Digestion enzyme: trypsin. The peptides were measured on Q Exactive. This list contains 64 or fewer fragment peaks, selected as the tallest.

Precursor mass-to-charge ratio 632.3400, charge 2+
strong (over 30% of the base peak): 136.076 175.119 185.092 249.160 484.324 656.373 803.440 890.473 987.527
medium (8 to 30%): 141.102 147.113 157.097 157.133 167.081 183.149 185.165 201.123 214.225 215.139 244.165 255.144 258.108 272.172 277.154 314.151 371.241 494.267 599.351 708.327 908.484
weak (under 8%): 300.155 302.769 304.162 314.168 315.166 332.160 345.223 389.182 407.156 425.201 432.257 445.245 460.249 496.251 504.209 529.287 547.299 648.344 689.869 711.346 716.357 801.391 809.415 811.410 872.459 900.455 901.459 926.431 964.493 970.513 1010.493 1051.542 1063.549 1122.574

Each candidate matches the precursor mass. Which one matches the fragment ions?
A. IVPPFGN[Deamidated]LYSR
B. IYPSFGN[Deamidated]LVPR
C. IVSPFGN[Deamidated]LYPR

Answer: B (IYPSFGN[Deamidated]LVPR). For the b and y ions, the match counts are 2 for A, 11 for B and 5 for C.

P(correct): 99%
Fragment matches: immonium Y 136.076, y(4) 484.324, y(9) 987.527, y(8) 890.473, a(2) 249.160, y(7) 803.440, y(6) 656.373, y(1) 175.119, int PS 185.092, y(2) 272.172, y(9)(2+) 494.267, int PS-CO 157.097, y(5) 599.351, b(2) 277.154, int PS-H2O 167.081, y(3) 371.241, int PSF-H2O 314.151, y(2)-NH3 255.144, int PSFGN[Deamidated] 504.209, y(8)-H2O 872.459, int PSFG 389.182, int PSF 332.160, int SFGN[Deamidated] 407.156